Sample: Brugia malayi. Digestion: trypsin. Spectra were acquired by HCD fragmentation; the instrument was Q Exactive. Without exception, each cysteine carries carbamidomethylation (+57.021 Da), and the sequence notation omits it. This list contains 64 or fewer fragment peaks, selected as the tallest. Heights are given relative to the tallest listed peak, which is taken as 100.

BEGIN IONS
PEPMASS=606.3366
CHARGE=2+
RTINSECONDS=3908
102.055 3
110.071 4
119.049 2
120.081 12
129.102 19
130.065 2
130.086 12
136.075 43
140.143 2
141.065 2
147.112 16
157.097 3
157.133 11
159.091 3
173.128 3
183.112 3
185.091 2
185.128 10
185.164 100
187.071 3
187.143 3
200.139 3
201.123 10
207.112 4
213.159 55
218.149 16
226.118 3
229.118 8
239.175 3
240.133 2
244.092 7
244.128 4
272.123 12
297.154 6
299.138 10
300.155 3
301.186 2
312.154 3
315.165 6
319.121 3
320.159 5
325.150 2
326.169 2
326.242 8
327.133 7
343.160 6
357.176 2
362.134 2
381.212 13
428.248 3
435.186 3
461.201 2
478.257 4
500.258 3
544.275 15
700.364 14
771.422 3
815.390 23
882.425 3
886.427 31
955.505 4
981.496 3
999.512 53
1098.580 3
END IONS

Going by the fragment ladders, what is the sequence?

From precursor m/z 606.3366 and charge 2+, the neutral mass comes to 1210.659 Da.

y ladder as read from the C-terminus, with water plus a proton (19.018) as the base:
y1 147.112: +128.094 = K
y2 218.149: +71.037 = A
y3 381.212: +163.063 = Y
y4 544.275: +163.063 = Y
y? 700.364: +156.089 = possibly R, or G + V (order not shown)
y? 815.390: +115.026 = D
y? 886.427: +71.037 = A
y? 999.512: +113.085 = L/I
y? 1098.580: +99.068 = V
Last y -> MH+ (whole peptide): 113.09 = L/I

b ladder as read from the N-terminus, with a proton (1.007) as the base:
b2 213.159: +212.152 = possibly L/I + V (order not shown)
b3 326.242: +113.083 = L/I

So far the sequence reads LVLAD[156.089 Da]YYAK, with masses in place of the unread parts. L stands for leucine or isoleucine, which have the same mass.

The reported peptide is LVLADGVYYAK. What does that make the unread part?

GV accounts for the 156.089 gap (calc. 156.090).
Calculated mass 1210.660 Da; observed 1210.659 Da.

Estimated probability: 0.99
Assigned peaks:
129.102  y1-H2O
130.086  y1-NH3
136.075  imm Y
147.112  y1
157.097  internal-GV
157.133  internal-LA-CO
185.128  internal-LA
185.164  a2
187.071  internal-AD
200.139  y2-H2O
201.123  y2-NH3
213.159  b2
218.149  y2
244.092  internal-ADG
272.123  internal-DGV
299.138  internal-YY-CO
300.155  internal-LAD
320.159  internal-GVY
326.242  b3
327.133  internal-YY
343.160  internal-ADGV
357.176  internal-LADG
381.212  y3
435.186  internal-DGVY
500.258  y9²⁺
544.275  y4
700.364  y6
815.390  y7
886.427  y8
981.496  y9-H2O
999.512  y9
1098.580  y10